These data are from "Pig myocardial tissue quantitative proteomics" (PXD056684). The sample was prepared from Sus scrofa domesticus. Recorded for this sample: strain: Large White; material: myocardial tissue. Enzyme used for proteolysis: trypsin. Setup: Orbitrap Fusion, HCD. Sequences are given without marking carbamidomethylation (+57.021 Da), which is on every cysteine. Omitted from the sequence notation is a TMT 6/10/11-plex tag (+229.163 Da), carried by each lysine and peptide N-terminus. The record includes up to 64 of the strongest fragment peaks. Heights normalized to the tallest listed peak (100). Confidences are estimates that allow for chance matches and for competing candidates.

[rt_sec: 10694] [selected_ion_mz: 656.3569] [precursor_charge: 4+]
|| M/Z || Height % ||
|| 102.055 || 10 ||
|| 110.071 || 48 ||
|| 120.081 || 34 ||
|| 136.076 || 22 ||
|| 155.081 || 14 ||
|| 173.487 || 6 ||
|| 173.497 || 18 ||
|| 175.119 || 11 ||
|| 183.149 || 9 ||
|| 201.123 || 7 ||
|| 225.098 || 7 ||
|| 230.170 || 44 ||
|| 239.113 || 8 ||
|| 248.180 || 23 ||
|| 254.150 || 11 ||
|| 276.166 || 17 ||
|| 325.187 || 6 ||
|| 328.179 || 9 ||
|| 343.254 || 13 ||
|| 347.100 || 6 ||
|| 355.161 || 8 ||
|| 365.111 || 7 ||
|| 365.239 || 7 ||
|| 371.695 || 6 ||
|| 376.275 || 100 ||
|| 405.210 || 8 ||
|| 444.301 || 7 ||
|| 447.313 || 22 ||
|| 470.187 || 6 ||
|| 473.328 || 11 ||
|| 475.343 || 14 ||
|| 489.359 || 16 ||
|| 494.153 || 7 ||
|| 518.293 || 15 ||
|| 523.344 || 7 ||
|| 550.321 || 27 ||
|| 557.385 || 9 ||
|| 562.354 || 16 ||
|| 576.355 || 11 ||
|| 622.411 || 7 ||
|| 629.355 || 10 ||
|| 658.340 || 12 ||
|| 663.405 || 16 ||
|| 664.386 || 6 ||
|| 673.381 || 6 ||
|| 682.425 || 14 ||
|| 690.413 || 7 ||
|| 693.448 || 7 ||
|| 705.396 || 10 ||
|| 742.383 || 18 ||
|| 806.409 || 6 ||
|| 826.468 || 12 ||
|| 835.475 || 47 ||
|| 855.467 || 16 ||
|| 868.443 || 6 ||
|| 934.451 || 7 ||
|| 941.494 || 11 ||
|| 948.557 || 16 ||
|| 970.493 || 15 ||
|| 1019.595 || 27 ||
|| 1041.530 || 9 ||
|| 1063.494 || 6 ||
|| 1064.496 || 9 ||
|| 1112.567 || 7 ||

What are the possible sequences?
LTLYDIAHTPGVAADLSHIETR - 99%

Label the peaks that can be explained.
102.055: imm. E; 110.071: imm. H; 136.076: imm. Y; 175.119: y1+; 230.170: tag ion; 254.150: internal PGV; 276.166: y2+; 325.187: internal PGVA; 328.179: y5++; 343.254: b1+; 371.695: y6++; 405.210: y3+; 444.301: b2+; 518.293: y4+; 557.385: b3+; 629.355: b9++; 742.383: y6+; 835.475: b5+; 855.467: y7+; 948.557: b6+; 970.493: y8+; 1019.595: b7+; 1041.530: y9+; 1112.567: y10+

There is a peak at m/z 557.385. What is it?
It is b3+ at m/z 557.385: the first 3 residues (LTL), charge 1+.

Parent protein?
Malate dehydrogenase, mitochondrial (MDH2, P00346), residues 53 to 74 (shared; other genes: 10).

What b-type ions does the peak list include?
b1, b2, b3, b5, b6, b7 and b9.

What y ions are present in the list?
y1, y2, y3, y4, y5, y6, y7, y8, y9 and y10.